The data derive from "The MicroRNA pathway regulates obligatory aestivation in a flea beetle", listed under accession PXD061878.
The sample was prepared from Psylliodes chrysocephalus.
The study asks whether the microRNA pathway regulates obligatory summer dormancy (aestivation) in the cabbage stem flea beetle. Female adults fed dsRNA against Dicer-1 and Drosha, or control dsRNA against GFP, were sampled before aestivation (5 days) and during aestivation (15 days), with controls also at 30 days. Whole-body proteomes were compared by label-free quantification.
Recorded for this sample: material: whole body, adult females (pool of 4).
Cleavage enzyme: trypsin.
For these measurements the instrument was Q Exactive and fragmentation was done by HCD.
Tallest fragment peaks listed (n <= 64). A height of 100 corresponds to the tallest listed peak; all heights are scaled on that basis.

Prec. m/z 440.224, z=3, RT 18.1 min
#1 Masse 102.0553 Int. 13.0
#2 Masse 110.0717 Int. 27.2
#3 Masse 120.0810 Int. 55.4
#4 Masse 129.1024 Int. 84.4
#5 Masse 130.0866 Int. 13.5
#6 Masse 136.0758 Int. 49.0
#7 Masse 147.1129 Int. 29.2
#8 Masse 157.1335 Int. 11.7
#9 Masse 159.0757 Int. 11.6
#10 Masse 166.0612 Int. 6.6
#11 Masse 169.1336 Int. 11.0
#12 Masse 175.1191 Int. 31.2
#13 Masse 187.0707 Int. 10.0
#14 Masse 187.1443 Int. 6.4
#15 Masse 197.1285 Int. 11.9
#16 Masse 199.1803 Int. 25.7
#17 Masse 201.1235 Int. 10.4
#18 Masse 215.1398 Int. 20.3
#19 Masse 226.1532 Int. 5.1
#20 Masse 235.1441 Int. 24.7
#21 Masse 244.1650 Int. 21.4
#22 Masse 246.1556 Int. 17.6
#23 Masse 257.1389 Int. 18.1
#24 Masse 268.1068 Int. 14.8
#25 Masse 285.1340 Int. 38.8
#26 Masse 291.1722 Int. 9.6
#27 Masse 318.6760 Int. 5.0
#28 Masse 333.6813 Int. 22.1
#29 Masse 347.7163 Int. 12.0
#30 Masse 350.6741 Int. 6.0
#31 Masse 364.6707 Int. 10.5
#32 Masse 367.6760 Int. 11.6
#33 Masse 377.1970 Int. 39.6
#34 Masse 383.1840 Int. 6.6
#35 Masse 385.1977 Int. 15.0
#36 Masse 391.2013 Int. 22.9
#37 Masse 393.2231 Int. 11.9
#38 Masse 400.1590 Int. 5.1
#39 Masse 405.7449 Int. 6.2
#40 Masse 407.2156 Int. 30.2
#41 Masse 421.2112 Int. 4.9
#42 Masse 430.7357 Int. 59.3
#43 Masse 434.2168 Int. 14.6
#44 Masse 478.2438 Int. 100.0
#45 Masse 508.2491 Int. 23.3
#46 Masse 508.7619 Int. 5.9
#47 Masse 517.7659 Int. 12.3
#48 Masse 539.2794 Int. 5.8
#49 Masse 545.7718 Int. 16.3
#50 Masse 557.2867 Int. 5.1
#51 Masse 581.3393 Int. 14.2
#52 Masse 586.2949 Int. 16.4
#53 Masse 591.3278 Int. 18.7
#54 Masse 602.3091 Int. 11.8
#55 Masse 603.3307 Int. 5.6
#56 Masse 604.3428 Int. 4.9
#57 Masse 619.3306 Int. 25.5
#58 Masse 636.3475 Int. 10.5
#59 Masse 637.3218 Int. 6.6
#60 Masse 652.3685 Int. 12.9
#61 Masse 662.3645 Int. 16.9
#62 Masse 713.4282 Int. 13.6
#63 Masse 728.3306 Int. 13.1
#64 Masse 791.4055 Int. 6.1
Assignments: 175.1191 is y1; 246.1556 is y2; 377.1970 is y3; 478.2438 is y4; 591.3278 is y5; 662.3645 is y6; 791.4055 is y7; 517.7659 is y9^2+; 586.2949 is y10^2+; 391.2013 is y10^3+; 285.1340 is b2; 400.1590 is b3; 728.3306 is b6; 364.6707 is b6^2+; 421.2112 is b7^2+; 508.7619 is y9-18^2+; 257.1389 is a2; 434.2168 is precursor-18^3+; 102.0553 is immonium E; 110.0717 is immonium H; 120.0810 is immonium F
Proposed peptides:
1. FHDKEALTMAR, 0.99
Chemical formula: C57H91N17O17S; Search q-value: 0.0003; Protein's organism: Psylliodes chrysocephalus; Precursor neutral mass: 1317.650 Da; Residues the ladder does not order: none